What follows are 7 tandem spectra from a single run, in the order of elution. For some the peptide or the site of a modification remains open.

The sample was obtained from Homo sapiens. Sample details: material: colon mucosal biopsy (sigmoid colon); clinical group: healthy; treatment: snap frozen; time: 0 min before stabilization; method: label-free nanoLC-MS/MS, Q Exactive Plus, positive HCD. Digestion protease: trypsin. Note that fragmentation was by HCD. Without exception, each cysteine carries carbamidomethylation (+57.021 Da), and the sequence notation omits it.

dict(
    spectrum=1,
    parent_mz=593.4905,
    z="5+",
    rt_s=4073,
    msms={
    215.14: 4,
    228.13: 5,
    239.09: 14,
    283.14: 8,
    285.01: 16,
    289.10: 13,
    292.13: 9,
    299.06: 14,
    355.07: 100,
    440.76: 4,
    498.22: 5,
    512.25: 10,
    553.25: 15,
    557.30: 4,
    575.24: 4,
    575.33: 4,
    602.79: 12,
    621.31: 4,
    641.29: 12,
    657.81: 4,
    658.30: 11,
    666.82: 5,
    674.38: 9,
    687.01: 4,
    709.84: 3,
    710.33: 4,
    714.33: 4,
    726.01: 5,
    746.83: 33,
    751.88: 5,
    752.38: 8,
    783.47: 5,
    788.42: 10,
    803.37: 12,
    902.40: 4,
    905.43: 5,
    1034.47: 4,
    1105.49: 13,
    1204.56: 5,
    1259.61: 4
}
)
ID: KTFPTVNPSTGEVICQVAEGDKEDVDK, probability 90%
Matched intensity: 40%
Cleavages seen: 11 of 26
From protein: Aldehyde dehydrogenase, mitochondrial (ALDH2, P05091)
Protein's organism: Homo sapiens
Annotation: 498.22 = y13³⁺, 553.25 = y10²⁺, 557.30 = b5-H2O, 575.33 = b5, 602.79 = y11²⁺, 621.31 = b12-H2O²⁺, 657.81 = y12-H2O²⁺, 658.30 = y12-NH3²⁺, 666.82 = y12²⁺, 674.38 = b6, 726.01 = y20³⁺, 746.83 = y13²⁺, 788.42 = b7, 803.37 = y14²⁺, 905.43 = y8, 1034.47 = y9, 1105.49 = y10, 1204.56 = y11, 1259.61 = b12

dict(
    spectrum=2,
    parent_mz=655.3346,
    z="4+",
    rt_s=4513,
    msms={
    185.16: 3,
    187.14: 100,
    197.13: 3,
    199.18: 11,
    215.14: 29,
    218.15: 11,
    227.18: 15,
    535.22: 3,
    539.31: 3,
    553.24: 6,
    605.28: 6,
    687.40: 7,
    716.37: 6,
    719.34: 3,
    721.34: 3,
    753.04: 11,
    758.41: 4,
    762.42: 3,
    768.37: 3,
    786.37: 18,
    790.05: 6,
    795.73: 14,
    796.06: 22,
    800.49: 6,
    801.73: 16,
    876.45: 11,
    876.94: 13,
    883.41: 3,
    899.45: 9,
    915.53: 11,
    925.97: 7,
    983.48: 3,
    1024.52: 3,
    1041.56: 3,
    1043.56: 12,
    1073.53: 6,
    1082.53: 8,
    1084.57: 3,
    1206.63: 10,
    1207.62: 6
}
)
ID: TLEQTGHVSSENKYQDILNEIAK picked at isotope +1, probability 90%
Matched intensity: 59%
Cleavages seen: 9 of 22
From protein: Ras GTPase-activating-like protein IQGAP2 (IQGAP2, Q13576)
Protein's organism: Homo sapiens
Annotation: 187.14 = a2, 197.13 = b2-H2O, 199.18 = internal IL-CO, 215.14 = b2, 218.15 = y2, 227.18 = internal IL, 687.40 = y6, 716.37 = y12-NH3²⁺, 800.49 = y7, 801.73 = y21³⁺, 876.45 = y15²⁺, 925.97 = y16²⁺, 1043.56 = y9, 1073.53 = y19²⁺, 1206.63 = y10

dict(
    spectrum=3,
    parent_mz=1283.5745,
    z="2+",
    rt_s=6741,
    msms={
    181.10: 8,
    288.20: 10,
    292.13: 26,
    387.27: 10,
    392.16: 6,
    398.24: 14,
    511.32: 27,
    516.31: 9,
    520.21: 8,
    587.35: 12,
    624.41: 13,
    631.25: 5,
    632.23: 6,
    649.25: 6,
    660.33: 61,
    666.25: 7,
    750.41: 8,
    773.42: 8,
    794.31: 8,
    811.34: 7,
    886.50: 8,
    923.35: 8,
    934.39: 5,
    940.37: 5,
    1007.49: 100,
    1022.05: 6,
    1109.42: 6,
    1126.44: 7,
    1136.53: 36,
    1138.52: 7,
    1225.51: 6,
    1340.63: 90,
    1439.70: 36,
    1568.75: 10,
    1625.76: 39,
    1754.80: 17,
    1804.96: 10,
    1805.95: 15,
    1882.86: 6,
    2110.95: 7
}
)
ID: YQYGGNQEGEVGFEPCYAEVLR picked at isotope +1, probability 90%
Matched intensity: 70%
Cleavages seen: 15 of 21
From protein: Nucleoside diphosphate phosphatase ENTPD5 (ENTPD5, O75356)
Protein's organism: Homo sapiens
Annotation: 288.20 = y2, 292.13 = b2, 387.27 = y3, 392.16 = internal YGGN, 516.31 = y4, 587.35 = y5, 666.25 = b6-NH3, 750.41 = y6, 794.31 = b7-NH3, 811.34 = b7, 923.35 = b8-NH3, 940.37 = b8, 1007.49 = y8, 1109.42 = b10-NH3, 1126.44 = b10, 1136.53 = y9, 1225.51 = b11, 1340.63 = y11, 1439.70 = y12, 1568.75 = y13, 1625.76 = y14, 1754.80 = y15, 1882.86 = y16, 2110.95 = y19

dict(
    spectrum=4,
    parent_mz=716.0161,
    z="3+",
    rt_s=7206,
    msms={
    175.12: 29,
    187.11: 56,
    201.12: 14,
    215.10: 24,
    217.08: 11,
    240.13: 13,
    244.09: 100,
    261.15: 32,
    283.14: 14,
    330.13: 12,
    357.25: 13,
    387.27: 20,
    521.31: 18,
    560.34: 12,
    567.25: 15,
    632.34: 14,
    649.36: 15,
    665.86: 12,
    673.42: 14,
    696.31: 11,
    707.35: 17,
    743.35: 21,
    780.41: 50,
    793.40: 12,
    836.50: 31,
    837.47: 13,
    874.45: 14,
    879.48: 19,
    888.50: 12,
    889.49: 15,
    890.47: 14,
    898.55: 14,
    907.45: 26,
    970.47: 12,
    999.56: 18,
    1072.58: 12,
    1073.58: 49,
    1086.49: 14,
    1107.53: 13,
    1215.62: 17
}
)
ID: QGVNNAEKFDYVMQFLNK picked at isotope +1, probability 25% or QGVN[+0.9840]NAEKFDYVMQFLNK, probability 25% or QGVNN[+0.9840]AEKFDYVMQFLNK, probability 20% or Q[+0.9840]GVNNAEKFDYVMQFLNK, probability 20%
From protein: Glutaminase kidney isoform, mitochondrial (GLS, O94925)
Protein's organism: Homo sapiens
Annotation, assuming the first: 261.15 = y2, 521.31 = y4, 567.25 = b6-NH3, 632.34 = y5-NH3, 649.36 = y5, 780.41 = y6, 879.48 = y7, 970.47 = b9-H2O, 1086.49 = b10-NH3

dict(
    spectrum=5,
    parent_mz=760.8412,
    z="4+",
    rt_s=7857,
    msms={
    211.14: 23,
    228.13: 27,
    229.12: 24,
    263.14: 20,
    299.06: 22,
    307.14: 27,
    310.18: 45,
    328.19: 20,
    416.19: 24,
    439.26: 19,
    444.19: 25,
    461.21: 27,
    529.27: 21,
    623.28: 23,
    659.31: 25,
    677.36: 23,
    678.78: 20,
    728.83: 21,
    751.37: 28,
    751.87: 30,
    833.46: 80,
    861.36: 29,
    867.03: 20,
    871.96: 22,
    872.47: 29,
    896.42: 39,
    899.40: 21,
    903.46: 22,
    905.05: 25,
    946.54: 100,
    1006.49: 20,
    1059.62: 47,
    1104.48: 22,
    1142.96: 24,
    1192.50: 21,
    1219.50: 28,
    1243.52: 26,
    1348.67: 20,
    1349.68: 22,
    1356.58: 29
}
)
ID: [+43.0058]-VSVINTVDTSHEDMIHDAQMDYYGTR, probability 90%
Matched intensity: 19%
Cleavages seen: 7 of 25
From protein: Protein SEC13 homolog (SEC13, P55735)
Protein's organism: Homo sapiens
Annotation: 444.19 = y7-H2O²⁺, 659.31 = y5, 678.78 = y11²⁺, 867.03 = y22³⁺, 1104.48 = y9, 1142.96 = y19²⁺, 1192.50 = y20²⁺, 1219.50 = y10, 1356.58 = y11

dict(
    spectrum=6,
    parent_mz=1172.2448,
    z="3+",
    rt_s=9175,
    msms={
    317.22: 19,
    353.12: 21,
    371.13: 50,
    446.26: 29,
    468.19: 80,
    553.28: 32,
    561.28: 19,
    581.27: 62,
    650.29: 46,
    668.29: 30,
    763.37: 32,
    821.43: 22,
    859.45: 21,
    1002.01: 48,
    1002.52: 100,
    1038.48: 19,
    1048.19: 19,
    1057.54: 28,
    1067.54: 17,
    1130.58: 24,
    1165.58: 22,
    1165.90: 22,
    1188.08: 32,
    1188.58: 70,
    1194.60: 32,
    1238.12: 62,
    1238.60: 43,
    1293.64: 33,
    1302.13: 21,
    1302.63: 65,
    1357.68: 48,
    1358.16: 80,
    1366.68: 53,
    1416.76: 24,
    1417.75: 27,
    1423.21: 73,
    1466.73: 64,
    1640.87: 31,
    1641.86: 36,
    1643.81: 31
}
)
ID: [+43.0058]-WSGPLSLQEVDEQPQHPLHVTYAGAAVDELGK, probability 90%
Matched intensity: 39%
Cleavages seen: 10 of 31
From protein: Phosphatidylethanolamine-binding protein 1 (PEBP1, P30086)
Protein's organism: Homo sapiens
Annotation: 317.22 = y3, 446.26 = y4, 561.28 = y5, 859.45 = y9, 1002.01 = y19²⁺, 1002.52 = y19²⁺ 13C, 1057.54 = y20-NH3²⁺, 1130.58 = y21²⁺, 1188.08 = y22²⁺, 1188.58 = y22²⁺ 13C, 1194.60 = y12, 1293.64 = y24-NH3²⁺, 1302.13 = y24²⁺, 1302.63 = y24²⁺ 13C, 1357.68 = y25-NH3²⁺, 1640.87 = y16

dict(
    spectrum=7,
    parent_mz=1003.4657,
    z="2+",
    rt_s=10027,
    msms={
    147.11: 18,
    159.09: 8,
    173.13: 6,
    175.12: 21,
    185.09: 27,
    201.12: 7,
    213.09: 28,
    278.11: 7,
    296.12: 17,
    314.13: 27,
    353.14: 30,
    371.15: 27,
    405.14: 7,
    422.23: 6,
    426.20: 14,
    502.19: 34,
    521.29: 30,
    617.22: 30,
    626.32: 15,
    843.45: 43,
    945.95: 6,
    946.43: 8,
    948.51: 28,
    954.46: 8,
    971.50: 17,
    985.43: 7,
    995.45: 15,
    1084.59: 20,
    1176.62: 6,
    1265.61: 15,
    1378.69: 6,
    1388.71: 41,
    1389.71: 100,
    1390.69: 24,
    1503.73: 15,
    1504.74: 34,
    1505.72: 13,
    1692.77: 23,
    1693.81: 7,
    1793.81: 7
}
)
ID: DPTGMDPDDIWQLSSSLK picked at isotope +1, probability 90%
Matched intensity: 60%
Cleavages seen: 9 of 17
From protein: Signal peptidase complex subunit 2 (SPCS2, Q15005)
Protein's organism: Homo sapiens
Annotation: 147.11 = y1, 159.09 = Imm-W, 173.13 = internal LS-CO, 185.09 = a2, 201.12 = internal LS, 213.09 = b2, 296.12 = b3-H2O, 314.13 = b3, 353.14 = b4-H2O, 371.15 = b4, 405.14 = internal TGMD, 502.19 = b5, 521.29 = y5, 617.22 = b6, 948.51 = y8, 1176.62 = y10, 1388.71 = y12, 1389.71 = y12 13C, 1503.73 = y13